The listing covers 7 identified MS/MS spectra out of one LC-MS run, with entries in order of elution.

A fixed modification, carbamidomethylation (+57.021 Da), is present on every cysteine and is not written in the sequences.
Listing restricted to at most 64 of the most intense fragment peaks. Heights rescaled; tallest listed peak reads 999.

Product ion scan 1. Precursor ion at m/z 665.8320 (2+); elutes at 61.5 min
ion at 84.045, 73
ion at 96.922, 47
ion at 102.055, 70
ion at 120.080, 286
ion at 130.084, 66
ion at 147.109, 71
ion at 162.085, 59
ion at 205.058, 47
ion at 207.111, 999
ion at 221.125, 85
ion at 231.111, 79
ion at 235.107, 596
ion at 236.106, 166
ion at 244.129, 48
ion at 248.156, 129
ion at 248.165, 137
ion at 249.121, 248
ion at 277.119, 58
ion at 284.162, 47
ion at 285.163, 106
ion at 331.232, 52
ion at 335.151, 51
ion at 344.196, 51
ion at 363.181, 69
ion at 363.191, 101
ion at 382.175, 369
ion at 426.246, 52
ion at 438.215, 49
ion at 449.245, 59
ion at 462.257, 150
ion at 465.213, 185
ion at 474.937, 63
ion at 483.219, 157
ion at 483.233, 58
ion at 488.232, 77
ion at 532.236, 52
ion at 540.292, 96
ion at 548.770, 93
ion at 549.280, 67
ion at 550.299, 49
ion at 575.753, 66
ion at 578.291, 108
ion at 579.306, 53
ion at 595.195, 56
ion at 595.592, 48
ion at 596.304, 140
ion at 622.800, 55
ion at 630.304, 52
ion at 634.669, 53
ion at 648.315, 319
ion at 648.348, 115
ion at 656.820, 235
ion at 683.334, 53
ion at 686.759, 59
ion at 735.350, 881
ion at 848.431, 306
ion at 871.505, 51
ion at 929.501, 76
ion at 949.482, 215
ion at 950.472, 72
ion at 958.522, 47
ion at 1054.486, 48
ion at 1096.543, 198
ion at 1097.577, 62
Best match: SFFTLSGEVDTK (near certain)
Formula: C60H91N13O21
Bonds covered: 8 of 11
Identified fragments:
| m/z | ion |
|---|---|
| 84.045 | immonium E-H2O |
| 102.055 | immonium E |
| 120.080 | immonium F |
| 130.084 | y1-NH3 |
| 207.111 | a2 |
| 231.111 | int(FT-H2O) |
| 235.107 | b2 |
| 248.165 | y2 |
| 249.121 | int(FT) |
| 363.191 | y3 |
| 382.175 | b3 |
| 462.257 | y4 |
| 465.213 | b4-H2O |
| 483.219 | b4 |
| 548.770 | y10 2+ |
| 578.291 | b5-H2O |
| 596.304 | b5 |
| 630.304 | y6-H2O |
| 648.315 | y6 |
| 656.820 | precursor-H2O 2+ |
| 683.334 | b6 |
| 735.350 | y7 |
| 848.431 | y8 |
| 949.482 | y9 |
| 950.472 | b9-H2O |
| 1096.543 | y10 |

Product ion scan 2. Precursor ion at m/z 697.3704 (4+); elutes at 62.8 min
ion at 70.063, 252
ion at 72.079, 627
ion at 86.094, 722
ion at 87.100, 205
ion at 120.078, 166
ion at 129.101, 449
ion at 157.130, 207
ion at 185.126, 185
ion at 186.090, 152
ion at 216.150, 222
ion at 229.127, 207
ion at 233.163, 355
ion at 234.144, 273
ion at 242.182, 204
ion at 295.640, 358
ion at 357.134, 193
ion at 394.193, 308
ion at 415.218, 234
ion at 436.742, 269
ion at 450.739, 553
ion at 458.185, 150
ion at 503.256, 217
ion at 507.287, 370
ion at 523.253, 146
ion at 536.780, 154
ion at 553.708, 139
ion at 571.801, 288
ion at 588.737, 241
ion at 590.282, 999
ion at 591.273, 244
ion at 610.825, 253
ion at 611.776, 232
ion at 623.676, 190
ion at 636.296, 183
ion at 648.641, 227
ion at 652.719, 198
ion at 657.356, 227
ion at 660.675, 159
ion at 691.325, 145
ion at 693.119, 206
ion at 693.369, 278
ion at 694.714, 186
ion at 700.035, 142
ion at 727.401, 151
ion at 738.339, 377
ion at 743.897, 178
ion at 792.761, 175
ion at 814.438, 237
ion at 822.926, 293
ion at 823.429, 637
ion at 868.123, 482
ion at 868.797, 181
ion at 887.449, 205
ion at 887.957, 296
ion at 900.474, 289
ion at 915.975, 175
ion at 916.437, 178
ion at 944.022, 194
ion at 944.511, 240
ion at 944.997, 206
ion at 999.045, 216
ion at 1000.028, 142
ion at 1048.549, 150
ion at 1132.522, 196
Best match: ALNDHHVLLEGTLLKPNMVTPGSDSK (very likely)
Formula: C121H200N34O39S
Bonds covered: 11 of 25
Identified fragments:
| m/z | ion |
|---|---|
| 70.063 | immonium P |
| 72.079 | immonium V |
| 86.094 | immonium L/I |
| 129.101 | y1-H2O |
| 185.126 | b2 |
| 234.144 | y2 |
| 295.640 | y6 2+ |
| 394.193 | b7 2+ |
| 450.739 | b8 2+ |
| 507.287 | b9 2+ |
| 571.801 | b10 2+ |
| 590.282 | y6 |
| 691.325 | y7 |
| 693.119 | precursor-NH3 4+ |
| 693.369 | precursor-NH3 4+ iso1 |
| 743.897 | y14 2+ |
| 822.926 | y16 2+ |
| 868.123 | y24 3+ |
| 887.449 | y17 2+ |
| 887.957 | y17 2+ iso1 |
| 900.474 | b8 |
| 999.045 | b18 2+ |
| 1048.549 | b19 2+ |
| 1132.522 | y11 |

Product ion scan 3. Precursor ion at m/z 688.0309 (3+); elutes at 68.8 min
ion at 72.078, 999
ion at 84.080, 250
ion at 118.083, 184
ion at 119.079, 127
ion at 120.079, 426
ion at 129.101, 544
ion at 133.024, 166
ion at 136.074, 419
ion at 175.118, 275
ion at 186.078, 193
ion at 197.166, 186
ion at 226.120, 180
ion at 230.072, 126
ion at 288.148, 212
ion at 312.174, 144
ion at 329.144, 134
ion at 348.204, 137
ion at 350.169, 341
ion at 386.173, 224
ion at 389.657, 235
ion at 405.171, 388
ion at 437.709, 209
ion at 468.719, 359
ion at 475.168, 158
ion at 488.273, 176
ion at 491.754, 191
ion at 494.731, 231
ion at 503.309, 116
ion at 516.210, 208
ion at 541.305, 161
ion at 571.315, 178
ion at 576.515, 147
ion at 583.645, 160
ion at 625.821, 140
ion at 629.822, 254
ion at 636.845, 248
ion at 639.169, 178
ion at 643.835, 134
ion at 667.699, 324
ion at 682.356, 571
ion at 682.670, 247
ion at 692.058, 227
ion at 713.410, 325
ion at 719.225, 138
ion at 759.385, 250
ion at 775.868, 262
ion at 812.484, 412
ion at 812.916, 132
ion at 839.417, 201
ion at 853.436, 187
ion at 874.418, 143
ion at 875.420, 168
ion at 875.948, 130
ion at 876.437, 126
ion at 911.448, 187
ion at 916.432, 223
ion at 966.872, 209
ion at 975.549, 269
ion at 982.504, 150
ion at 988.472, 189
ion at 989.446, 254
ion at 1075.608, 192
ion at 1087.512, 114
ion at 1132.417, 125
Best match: KLASLAEVYVNDAFGTAHR (very likely); or KLASLADLYVNDAFGTAHR (long shot)
Formula: C92H144N26O28
Bonds covered: 9 of 18
Identified fragments (best match):
| m/z | ion |
|---|---|
| 72.078 | immonium V |
| 84.080 | immonium K-NH3 |
| 120.079 | immonium F |
| 136.074 | immonium Y |
| 175.118 | y1 |
| 312.174 | y2 |
| 329.144 | int(VND) |
| 348.204 | b7-H2O 2+ |
| 437.709 | y8 2+ |
| 488.273 | b9 2+ |
| 494.731 | y9 2+ |
| 643.835 | b12-NH3 2+ |
| 682.356 | precursor-NH3 3+ |
| 713.410 | b7 |
| 759.385 | y7 |
| 812.484 | b8 |
| 874.418 | y8 |
| 875.420 | y16 2+ |
| 875.948 | b17 2+ |
| 975.549 | b9 |
| 988.472 | y9 |
| 1087.512 | y10 |

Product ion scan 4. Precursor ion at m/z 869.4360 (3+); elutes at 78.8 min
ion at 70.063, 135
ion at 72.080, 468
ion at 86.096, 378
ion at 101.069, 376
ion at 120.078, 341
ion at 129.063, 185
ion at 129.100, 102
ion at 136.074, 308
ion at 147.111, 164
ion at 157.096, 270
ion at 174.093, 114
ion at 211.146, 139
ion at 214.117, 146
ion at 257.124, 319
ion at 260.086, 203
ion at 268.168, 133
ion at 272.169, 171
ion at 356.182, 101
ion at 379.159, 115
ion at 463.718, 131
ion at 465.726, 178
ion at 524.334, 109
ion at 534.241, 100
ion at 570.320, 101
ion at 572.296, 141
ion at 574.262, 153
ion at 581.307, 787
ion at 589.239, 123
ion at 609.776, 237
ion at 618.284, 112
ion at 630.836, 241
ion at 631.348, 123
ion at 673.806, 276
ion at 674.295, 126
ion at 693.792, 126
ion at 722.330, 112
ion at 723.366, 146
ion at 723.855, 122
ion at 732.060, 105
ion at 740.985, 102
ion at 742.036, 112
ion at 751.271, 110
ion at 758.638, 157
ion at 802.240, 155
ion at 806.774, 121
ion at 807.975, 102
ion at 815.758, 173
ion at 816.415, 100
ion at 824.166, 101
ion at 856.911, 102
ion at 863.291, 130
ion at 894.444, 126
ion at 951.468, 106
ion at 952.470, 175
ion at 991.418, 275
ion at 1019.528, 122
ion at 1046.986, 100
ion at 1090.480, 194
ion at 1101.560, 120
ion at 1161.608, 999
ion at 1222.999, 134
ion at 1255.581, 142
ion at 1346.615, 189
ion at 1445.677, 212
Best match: DSGFYGGHGIVGAQVPLGCGLAFAQK (very likely)
Formula: C117H176N32O34S
Bonds covered: 10 of 25
Identified fragments:
| m/z | ion |
|---|---|
| 70.063 | immonium P |
| 72.080 | immonium V |
| 86.096 | immonium L/I |
| 101.069 | immonium Q |
| 120.078 | immonium F |
| 129.063 | int(GA) |
| 136.074 | immonium Y |
| 147.111 | y1 |
| 157.096 | int(VG) |
| 257.124 | int(GAQ) |
| 260.086 | b3 |
| 574.262 | b12 2+ |
| 581.307 | y11 2+ |
| 609.776 | b13 2+ |
| 630.836 | y12 2+ |
| 673.806 | b14 2+ |
| 856.911 | b18 2+ |
| 894.444 | y8 |
| 951.468 | y9 |
| 991.418 | b10 |
| 1090.480 | b11 |
| 1161.608 | y11 |
| 1346.615 | b14 |
| 1445.677 | b15 |

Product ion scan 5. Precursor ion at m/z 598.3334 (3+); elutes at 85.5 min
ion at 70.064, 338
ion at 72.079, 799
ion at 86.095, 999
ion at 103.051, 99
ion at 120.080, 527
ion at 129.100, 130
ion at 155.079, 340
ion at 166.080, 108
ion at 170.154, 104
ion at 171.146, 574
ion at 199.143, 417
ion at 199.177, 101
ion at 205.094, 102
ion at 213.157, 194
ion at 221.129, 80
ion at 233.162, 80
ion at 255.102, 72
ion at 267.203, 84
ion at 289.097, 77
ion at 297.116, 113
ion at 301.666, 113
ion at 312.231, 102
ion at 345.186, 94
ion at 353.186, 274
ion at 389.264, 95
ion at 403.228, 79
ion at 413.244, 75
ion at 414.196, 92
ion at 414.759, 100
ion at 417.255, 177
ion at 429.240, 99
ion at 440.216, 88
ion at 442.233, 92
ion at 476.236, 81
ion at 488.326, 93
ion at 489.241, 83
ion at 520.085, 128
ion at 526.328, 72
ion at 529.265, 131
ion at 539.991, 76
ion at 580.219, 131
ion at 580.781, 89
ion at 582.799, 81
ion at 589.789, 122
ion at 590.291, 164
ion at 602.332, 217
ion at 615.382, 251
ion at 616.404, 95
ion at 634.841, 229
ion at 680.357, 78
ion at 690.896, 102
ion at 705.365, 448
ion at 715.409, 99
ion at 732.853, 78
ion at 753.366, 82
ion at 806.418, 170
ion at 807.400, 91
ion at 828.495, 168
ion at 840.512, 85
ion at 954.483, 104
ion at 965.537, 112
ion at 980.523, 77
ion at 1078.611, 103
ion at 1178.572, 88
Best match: VVLFGVPGAFTPTCSLK (very likely)
Formula: C84H133N19O22S
Bonds covered: 6 of 16
Identified fragments:
| m/z | ion |
|---|---|
| 70.064 | immonium P |
| 72.079 | immonium V |
| 86.095 | immonium L/I |
| 120.080 | immonium F |
| 171.146 | a2 |
| 199.143 | b2 |
| 312.231 | b3 |
| 353.186 | y6 2+ |
| 417.255 | int(VLFG) |
| 489.241 | y4-H2O |
| 580.781 | y11-H2O 2+ |
| 589.789 | y11 2+ |
| 590.291 | y5-H2O |
| 615.382 | b6 |
| 705.365 | y6 |
| 732.853 | y14-NH3 2+ |
| 806.418 | y7 |
| 840.512 | b9 |
| 1178.572 | y11 |
Further peaks fit a co-eluting peptide: LVAELPEGGVLLLENAR (3+, m/z 598.35): b4 413.244, b5 526.328, y5 602.332, y7 828.495, b10 965.537

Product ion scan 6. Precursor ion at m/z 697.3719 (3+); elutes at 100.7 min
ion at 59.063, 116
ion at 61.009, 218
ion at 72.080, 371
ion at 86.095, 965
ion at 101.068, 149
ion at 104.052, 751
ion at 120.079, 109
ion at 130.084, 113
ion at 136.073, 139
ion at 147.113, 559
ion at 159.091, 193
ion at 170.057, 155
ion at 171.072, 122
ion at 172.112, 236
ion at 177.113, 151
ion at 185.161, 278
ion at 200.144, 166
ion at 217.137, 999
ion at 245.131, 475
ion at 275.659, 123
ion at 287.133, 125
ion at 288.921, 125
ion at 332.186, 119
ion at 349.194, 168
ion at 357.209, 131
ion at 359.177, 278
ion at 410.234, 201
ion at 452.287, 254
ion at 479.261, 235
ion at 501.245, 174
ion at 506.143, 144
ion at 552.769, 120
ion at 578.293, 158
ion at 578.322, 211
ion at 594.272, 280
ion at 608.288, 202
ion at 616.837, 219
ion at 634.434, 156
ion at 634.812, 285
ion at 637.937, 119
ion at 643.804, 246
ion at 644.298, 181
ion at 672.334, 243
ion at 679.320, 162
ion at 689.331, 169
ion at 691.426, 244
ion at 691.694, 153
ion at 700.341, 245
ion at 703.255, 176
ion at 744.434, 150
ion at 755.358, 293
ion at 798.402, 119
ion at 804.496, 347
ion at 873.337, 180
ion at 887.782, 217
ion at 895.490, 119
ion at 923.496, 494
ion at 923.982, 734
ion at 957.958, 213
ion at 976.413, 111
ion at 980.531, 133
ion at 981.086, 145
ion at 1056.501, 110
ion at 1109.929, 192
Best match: MLNEDELRDAVLLVFANK (near certain)
Formula: C92H152N24O29S
Bonds covered: 11 of 17
Identified fragments:
| m/z | ion |
|---|---|
| 72.080 | immonium V |
| 86.095 | immonium L/I |
| 104.052 | immonium M |
| 120.079 | immonium F |
| 130.084 | y1-NH3 |
| 147.113 | y1 |
| 217.137 | a2 |
| 245.131 | b2 |
| 332.186 | y3 |
| 359.177 | b3 |
| 452.287 | y8 2+ |
| 479.261 | y4 |
| 501.245 | b8 2+ |
| 578.322 | y5 |
| 594.272 | b10 2+ |
| 634.812 | b11-H2O 2+ |
| 643.804 | b11 2+ |
| 691.426 | y6 |
| 691.694 | precursor-NH3 3+ |
| 700.341 | b12 2+ |
| 744.434 | y13 2+ |
| 804.496 | y7 |
| 923.496 | y16 2+ |

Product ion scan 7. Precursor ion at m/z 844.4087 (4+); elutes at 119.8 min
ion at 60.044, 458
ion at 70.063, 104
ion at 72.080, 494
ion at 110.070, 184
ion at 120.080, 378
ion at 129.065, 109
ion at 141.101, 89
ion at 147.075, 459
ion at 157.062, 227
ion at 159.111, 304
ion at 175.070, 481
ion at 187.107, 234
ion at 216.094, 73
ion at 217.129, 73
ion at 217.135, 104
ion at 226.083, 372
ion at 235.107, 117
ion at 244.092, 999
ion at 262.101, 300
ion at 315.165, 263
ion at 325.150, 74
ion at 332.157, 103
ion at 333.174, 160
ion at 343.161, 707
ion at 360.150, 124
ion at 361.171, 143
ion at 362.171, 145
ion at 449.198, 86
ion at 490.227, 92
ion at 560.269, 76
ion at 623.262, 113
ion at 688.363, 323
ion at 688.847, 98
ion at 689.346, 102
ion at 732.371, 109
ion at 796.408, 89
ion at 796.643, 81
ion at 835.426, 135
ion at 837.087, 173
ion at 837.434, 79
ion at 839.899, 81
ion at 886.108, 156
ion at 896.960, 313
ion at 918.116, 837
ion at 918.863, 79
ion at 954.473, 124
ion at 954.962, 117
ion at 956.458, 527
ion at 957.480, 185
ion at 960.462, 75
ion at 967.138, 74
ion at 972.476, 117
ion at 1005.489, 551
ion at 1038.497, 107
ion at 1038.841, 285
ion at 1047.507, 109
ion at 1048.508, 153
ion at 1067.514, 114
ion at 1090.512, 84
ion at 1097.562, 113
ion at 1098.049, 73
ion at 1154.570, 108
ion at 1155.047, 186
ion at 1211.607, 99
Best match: SSSVFDPFSLDVWDPFKDFSVHFPSELSR (very likely)
Formula: C158H220N36O47
Bonds covered: 13 of 28
Identified fragments:
| m/z | ion |
|---|---|
| 60.044 | a1 |
| 70.063 | immonium P |
| 72.080 | immonium V |
| 110.070 | immonium H |
| 120.080 | immonium F |
| 147.075 | a2 |
| 157.062 | b2-H2O |
| 159.111 | int(SV-CO) |
| 175.070 | b2 |
| 187.107 | int(SV) |
| 235.107 | int(FS) |
| 244.092 | b3-H2O |
| 262.101 | b3 |
| 333.174 | a4 |
| 343.161 | b4-H2O |
| 361.171 | b4 |
| 362.171 | int(VFD) |
| 490.227 | b5-H2O |
| 560.269 | int(PFSLD) |
| 623.262 | b6 |
| 688.363 | y6 |
| 835.426 | y7 |
| 839.899 | precursor-H2O 4+ |
| 896.960 | y15 2+ |
| 918.116 | y23 3+ |
| 954.473 | y16 2+ |
| 956.458 | y24 3+ |
| 972.476 | y8 |
| 1005.489 | y25 3+ |
| 1038.497 | b27 3+ |
| 1047.507 | y17 2+ |
| 1067.514 | b10 |
| 1154.570 | y19 2+ |

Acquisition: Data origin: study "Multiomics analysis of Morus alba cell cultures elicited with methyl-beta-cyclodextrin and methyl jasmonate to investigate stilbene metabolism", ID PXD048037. The material is from Morus alba. Recorded for this sample: material: suspension culture cells; extract: total protein, phenol extraction, tryptic digest; time: 72 h. Enzyme used for proteolysis: trypsin. Measured on 6550 iFunnel Q-TOF LC/MS (CID).